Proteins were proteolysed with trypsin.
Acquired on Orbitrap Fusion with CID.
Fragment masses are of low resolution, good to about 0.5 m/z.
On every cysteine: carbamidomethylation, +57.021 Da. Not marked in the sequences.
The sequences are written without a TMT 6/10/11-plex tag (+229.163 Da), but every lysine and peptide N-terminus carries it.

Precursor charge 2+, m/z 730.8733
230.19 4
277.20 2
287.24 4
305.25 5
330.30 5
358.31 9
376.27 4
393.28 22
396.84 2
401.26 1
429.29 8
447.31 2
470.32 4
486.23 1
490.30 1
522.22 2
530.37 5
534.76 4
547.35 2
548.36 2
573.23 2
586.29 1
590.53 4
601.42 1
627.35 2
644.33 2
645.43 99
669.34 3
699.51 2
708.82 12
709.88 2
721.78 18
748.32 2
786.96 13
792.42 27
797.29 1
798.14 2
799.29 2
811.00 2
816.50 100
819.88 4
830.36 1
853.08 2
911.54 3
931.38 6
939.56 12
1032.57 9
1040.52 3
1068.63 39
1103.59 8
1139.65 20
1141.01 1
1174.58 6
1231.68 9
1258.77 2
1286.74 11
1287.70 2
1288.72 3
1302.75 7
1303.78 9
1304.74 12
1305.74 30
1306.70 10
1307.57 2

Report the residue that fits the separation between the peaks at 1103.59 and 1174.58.
The residue mass of alanine (A) is 71.04, which matches the gap of 70.99.

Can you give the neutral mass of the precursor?
In daltons, 1459.732, from (m/z − 1.00728) × 2.

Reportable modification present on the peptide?
Nope.

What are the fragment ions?
287.24 b1; 305.25 y2-NH3; 330.30 a2; 358.31 b2; 376.27 y3-NH3; 393.28 y3; 429.29 b3; 530.37 b4; 627.35 b5-H2O; 645.43 b5; 669.34 y5; 721.78 parent-H2O^2+; 792.42 b6; 816.50 y6; 911.54 a7; 931.38 y7; 939.56 b7; 1032.57 y8; 1040.52 a8; 1068.63 b8; 1103.59 y9; 1139.65 b9; 1174.58 y10; 1258.77 a10; 1286.74 b10; 1287.70 b10 isotope

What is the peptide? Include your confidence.
GAATDFFEAFR
Certainty: 0.99

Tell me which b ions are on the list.
b1, b2, b3, b4, b5, b6, b7, b8, b9 and b10.

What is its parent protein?
COP9 signalosome complex subunit 2 (PAPYR_6561, A0ABQ8UHK6), residues 408 to 418.